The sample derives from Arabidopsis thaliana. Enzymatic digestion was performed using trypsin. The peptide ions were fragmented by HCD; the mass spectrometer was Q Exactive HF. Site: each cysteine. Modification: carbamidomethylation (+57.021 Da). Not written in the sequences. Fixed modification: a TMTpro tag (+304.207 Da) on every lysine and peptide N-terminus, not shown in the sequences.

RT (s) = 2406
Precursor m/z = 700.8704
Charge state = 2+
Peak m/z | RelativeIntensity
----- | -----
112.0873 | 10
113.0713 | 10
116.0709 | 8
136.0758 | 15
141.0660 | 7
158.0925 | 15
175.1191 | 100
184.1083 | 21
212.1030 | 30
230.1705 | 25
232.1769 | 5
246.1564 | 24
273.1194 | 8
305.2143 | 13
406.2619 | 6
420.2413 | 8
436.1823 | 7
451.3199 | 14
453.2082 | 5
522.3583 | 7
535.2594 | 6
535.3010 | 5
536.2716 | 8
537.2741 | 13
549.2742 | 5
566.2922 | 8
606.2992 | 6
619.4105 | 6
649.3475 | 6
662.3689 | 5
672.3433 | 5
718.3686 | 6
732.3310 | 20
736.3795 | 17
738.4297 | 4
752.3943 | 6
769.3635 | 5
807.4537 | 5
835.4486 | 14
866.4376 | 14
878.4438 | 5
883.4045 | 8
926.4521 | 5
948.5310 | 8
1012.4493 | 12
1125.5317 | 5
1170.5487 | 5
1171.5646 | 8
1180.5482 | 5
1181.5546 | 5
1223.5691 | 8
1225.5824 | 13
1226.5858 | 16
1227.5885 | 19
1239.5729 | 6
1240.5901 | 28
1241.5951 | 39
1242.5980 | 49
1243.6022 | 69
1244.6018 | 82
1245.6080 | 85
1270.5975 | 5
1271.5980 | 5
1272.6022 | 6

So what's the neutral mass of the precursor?
1399.726 Da, calculated as (m/z − 1.00728) × 2.

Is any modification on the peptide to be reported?
No modification to report.

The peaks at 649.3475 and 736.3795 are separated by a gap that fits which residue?
Observed difference: 87.0320. Matching residue: serine (S). Residue mass: 87.0320.

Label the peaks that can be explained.
| m/z | ion |
|---|---|
| 175.1191 | y1+ +R |
| 453.2082 | y3+ +YD |
| 566.2922 | y4+ +L |
| 752.3943 | y6+ +SV |
| 866.4376 | y7+ +N |
| 406.2619 | b1+ +T |
| 535.3010 | b2+ +E |
| 649.3475 | b3+ +N |
| 736.3795 | b4+ +S |
| 835.4486 | b5+ +V |
| 948.5310 | b6+ +L |
| 158.0925 | y1-NH3+ |
| 273.1194 | y2-NH3+ |
| 436.1823 | y3-NH3+ |
| 718.3686 | b4-H2O+ |
| 807.4537 | a5+ |
| 112.0873 | imm(R-NH3) |
| 136.0758 | imm(Y) |
| 305.2143 | cleaved tag |

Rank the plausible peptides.
TENSVLYDR, 99%

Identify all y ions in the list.
y1, y3, y4, y6 and y7.